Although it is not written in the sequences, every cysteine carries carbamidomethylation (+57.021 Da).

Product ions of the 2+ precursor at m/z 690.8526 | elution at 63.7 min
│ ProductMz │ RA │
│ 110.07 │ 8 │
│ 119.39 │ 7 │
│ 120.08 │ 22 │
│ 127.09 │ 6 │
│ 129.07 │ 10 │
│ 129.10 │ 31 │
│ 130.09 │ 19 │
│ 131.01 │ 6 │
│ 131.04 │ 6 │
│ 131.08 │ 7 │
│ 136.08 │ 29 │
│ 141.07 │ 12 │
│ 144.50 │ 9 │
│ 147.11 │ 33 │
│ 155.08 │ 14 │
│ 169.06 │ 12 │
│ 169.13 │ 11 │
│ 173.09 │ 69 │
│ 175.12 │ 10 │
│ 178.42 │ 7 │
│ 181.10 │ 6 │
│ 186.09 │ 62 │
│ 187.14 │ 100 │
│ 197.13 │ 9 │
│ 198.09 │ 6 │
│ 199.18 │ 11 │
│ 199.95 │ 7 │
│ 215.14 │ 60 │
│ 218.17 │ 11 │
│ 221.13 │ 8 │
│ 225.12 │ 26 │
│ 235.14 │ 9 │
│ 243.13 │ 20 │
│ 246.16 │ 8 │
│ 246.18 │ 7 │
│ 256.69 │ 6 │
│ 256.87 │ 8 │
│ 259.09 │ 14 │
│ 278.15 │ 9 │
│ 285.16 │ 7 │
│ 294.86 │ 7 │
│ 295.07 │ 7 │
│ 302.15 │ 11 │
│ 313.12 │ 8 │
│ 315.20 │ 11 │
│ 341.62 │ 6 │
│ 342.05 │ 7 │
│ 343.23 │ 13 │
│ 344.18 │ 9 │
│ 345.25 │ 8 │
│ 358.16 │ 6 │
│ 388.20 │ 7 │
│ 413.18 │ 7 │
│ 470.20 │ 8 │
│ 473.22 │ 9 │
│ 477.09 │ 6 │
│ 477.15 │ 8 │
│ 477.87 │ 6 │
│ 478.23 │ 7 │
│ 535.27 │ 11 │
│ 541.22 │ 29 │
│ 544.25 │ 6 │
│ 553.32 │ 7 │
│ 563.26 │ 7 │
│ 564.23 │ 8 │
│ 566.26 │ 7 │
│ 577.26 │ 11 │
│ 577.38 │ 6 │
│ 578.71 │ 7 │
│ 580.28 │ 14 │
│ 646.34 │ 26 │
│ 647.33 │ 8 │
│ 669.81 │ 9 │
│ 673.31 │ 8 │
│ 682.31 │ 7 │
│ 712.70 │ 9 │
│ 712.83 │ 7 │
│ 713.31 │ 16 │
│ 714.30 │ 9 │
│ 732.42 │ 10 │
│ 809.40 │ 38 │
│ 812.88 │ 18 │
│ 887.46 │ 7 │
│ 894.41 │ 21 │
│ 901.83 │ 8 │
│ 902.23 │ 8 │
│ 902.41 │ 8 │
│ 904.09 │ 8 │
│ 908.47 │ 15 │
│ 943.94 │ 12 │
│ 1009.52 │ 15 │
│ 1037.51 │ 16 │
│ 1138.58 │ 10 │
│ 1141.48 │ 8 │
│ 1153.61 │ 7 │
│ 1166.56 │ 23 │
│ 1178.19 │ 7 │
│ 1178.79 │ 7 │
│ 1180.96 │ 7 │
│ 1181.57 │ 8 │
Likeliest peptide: TLEEVYGEDVVK (confidence 0.90)
Mods: none
Formula: C61H97N13O23
Theoretical neutral mass: 1379.6820 Da
Mass error: +6.2 ppm
Intensity explained: 33%
Cleavages seen: 8 of 11
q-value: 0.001
Organism: Phaffia rhodozyma
Measured neutral mass: 1379.691 Da
Stretches of unproven order: T1-L2, G7-D9
Fragment matches: 129.10: y1-H2O | 130.09: y1-NH3 | 136.08: imm Y | 147.11: y1 | 187.14: a2 | 197.13: b2-H2O | 215.14: b2 | 246.18: y2 | 344.18: b3 | 345.25: y3 | 358.16: internal EEV | 473.22: b4 | 646.34: y6 | 809.40: y7 | 908.47: y8 | 1037.51: y9 | 1166.56: y10

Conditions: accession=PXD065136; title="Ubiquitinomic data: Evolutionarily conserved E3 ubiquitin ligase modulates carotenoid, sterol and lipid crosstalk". The biological source of the sample is Phaffia rhodozyma. Conditions of this sample: strain: CBS 6938; material: cells; time: 12 h culture; extract: K-ε-GG ubiquitin remnant peptide enrichment. Enzymatic digestion was performed using trypsin. MS/MS on Q Exactive HF-X, fragmentation by HCD.